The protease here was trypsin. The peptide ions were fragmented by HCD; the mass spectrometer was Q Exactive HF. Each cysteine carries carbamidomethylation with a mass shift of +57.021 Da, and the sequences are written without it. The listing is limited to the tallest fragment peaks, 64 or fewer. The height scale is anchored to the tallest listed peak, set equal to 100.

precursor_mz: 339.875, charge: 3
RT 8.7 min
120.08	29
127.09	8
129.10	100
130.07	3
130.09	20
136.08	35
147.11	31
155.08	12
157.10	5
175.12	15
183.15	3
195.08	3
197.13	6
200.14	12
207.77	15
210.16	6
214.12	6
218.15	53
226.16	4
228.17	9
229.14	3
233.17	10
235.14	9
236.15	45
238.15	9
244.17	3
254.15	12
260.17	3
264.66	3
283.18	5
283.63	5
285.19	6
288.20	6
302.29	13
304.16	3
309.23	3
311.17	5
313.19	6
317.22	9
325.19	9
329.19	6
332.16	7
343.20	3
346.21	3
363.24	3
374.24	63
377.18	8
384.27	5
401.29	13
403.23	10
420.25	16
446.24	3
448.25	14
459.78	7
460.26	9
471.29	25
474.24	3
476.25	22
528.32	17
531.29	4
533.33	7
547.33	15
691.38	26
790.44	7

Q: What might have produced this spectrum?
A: VKVYGPGVAK (firm, 99%)

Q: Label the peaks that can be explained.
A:
| m/z | ion |
|---|---|
| 127.09 | int(GP-CO) |
| 129.10 | y1-H2O+ |
| 130.09 | y1-NH3+ |
| 136.08 | immonium Y |
| 147.11 | y1+ |
| 155.08 | int(GP) |
| 157.10 | int(GV) |
| 200.14 | y2-H2O+ |
| 210.16 | b2-H2O+ |
| 218.15 | y2+ |
| 228.17 | b2+ |
| 236.15 | y5++ |
| 254.15 | int(PGV) |
| 264.66 | y6++ |
| 309.23 | b3-H2O+ |
| 311.17 | int(GPGV) |
| 317.22 | y3+ |
| 325.19 | int(PGVA) |
| 374.24 | y4+ |
| 448.25 | int(KVYG) |
| 459.78 | y9++ |
| 471.29 | y5+ |
| 528.32 | y6+ |
| 547.33 | b5+ |
| 691.38 | y7+ |
| 790.44 | y8+ |

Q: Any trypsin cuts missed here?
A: 1, located after K2.

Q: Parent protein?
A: Filamin-A (FLNA, P21333), residues 772 to 781.